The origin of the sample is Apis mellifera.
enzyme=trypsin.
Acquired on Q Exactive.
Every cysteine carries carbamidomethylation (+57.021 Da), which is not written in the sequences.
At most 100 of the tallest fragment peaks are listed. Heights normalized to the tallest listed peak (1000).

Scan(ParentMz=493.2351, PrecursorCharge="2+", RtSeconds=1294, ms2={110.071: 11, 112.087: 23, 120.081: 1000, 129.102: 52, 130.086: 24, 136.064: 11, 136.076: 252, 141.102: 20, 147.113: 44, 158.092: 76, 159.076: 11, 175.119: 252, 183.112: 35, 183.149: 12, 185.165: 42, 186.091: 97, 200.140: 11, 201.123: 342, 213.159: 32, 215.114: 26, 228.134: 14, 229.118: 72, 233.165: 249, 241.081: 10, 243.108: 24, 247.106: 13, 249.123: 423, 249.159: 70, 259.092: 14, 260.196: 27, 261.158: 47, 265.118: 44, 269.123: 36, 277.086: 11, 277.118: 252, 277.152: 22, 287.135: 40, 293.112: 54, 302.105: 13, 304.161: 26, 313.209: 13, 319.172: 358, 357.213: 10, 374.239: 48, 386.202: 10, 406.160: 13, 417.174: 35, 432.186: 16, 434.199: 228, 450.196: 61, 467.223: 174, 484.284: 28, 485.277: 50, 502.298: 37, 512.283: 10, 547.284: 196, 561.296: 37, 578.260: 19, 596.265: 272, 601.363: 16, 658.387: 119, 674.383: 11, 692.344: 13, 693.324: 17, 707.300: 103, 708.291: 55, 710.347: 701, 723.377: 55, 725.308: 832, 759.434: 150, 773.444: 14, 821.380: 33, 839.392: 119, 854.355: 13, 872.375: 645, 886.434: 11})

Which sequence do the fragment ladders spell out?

With m/z 493.2351 and charge 2+, the precursor has a neutral mass of 984.456 Da.

Stepping through the y ions from the C-terminus, beginning from water plus a proton (19.018):
y1 175.119: +156.101 = R
y2 304.161: +129.042 = E
y3 467.223: +163.062 = Y
y4 596.265: +129.042 = E
y5 725.308: +129.043 = E
y6 872.375: +147.067 = F
The whole peptide (MH+) lies 113.09 above the last y ion, matching L/I

Sequence matched: IFEEYER (theoretical mass 984.455 Da). These steps cannot tell L from I.

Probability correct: 99%
Fragment assignments:
120.081: imm. F
725.308: y5
872.375: y6
249.123: FE-CO internal
596.265: y4
136.076: imm. Y
277.118: FE internal
175.119: y1
233.165: a2
467.223: y3
707.300: y5-H2O
158.092: y1-NH3
450.196: y3-NH3
293.112: EY internal
261.158: b2
265.118: EY-CO internal
287.135: y2-NH3
304.161: y2
112.087: imm. R-NH3
578.260: y4-H2O
259.092: EE internal
406.160: FEE internal
241.081: EE-H2O internal